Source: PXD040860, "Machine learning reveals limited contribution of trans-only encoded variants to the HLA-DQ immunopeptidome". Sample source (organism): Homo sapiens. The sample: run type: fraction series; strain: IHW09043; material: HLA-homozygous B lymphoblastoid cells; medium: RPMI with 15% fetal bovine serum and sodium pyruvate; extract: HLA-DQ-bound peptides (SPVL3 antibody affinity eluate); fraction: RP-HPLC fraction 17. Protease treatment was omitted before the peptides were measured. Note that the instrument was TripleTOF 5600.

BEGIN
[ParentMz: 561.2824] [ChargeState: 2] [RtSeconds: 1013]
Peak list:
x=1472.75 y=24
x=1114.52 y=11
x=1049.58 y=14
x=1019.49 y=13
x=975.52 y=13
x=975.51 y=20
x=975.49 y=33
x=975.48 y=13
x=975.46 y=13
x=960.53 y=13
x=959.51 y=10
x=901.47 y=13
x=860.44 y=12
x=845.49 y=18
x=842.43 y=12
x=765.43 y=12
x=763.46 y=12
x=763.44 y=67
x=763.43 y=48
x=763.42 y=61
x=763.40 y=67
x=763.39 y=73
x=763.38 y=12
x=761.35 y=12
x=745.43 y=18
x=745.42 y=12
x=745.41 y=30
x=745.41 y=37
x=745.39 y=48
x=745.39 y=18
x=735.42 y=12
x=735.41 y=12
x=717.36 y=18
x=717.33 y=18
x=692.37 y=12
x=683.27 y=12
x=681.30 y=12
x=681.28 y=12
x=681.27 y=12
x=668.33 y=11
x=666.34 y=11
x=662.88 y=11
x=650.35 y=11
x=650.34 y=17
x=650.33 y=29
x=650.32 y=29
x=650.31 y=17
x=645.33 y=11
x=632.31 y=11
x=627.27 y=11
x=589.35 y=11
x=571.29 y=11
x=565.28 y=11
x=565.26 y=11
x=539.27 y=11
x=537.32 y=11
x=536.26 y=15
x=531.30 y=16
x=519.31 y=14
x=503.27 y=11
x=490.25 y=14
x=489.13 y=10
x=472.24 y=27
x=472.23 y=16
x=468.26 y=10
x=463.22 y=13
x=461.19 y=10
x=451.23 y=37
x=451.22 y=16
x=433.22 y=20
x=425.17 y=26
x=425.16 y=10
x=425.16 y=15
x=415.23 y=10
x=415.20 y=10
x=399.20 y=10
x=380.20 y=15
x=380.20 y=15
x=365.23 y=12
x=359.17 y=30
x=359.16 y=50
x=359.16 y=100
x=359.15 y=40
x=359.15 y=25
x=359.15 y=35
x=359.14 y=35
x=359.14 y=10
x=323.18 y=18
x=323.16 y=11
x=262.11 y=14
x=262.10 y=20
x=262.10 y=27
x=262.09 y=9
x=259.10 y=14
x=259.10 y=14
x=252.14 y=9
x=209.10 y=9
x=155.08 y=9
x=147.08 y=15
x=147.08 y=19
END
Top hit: GPGPAAGAALPDQ, confident
PTMs: none; Monoisotopic mass: 1120.5513 Da; Share of listed intensity explained: 22%; Protein: Programmed cell death protein 6 (PDCD6, O75340)
Fragment ions: 147.08: y1+, 155.08: b2+, 262.10: y2+, 323.18: int. PGPA, 359.15: y3+, 380.20: b5+, 433.22: b6-H2O+, 451.23: b6+, 472.24: y4+, 490.25: b7-H2O+, 632.31: b9-H2O+, 650.33: b9+, 735.42: a10+, 745.41: b10-H2O+, 763.40: b10+, 842.43: b11-H2O+, 860.44: b11+, 975.49: b12+